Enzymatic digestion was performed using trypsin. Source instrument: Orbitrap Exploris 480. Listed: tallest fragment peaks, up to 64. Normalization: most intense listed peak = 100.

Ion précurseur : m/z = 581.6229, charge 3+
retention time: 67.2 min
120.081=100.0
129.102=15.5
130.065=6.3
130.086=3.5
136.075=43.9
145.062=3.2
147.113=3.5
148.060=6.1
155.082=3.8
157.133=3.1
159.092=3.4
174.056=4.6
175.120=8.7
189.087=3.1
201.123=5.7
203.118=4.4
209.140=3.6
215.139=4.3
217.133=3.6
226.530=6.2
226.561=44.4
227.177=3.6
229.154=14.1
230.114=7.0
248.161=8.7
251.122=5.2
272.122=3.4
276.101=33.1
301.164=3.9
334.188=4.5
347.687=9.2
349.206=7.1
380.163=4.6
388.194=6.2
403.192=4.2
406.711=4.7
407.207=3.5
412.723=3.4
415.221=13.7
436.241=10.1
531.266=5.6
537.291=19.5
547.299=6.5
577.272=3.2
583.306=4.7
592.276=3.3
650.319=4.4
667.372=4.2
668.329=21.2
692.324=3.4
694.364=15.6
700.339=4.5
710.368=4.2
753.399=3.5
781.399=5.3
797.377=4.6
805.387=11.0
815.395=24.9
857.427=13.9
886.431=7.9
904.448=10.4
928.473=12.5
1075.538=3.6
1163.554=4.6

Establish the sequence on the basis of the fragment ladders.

Charge 3+ and m/z 581.6229 put the neutral mass of the precursor at 1741.847 Da.

Reading from the C-terminal end, the y series starts at water plus a proton (19.018):
y1 147.113: +128.095 = K
y2 248.161: +101.048 = T
y3 349.206: +101.045 = T
y4 436.241: +87.035 = S
y5 537.291: +101.050 = T
y6 668.329: +131.038 = M
y7 815.395: +147.066 = F
y8 886.431: +71.036 = A
y10 1163.554: +277.123 = a gap that could be N + Y
The gap from the last y ion to the whole peptide (MH+) is 579.30, which corresponds to a gap, not read here

For the b series, read from the N-terminus and start from a proton (1.007):
b(n) 694.364: +693.357 = a gap, not read here
b(n) 857.427: +163.063 = Y
b(n) 928.473: +71.046 = A
b(n) 1075.538: +147.065 = F

Joining the ladders at b 694.364 and y 1163.554: 114.06 = N

From these steps alone: [579.30 Da]NYAFMTSTTK.

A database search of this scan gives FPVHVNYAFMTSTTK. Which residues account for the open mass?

- FPVHV: calculated 579.317, observed 579.30
Whole peptide: calculated 1741.850 Da, measured 1741.847.

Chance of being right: 99%
Assigned peaks:
y1	147.113
y2	248.161
y3	349.206
y4	436.241
y5	537.291
y6	668.329
y7	815.395
y8	886.431
y10	1163.554
y12²⁺	700.339
b6	694.364
b6²⁺	347.687
b7	857.427
b8	928.473
b9	1075.538
y1-H2O	129.102
y1-NH3	130.086
y6-H2O	650.319
y7-H2O	797.377
a2	217.133
int TS	189.087
int PVH	334.188
int FMT	380.163
int PVHVN	547.299
imm. F	120.081
imm. Y	136.075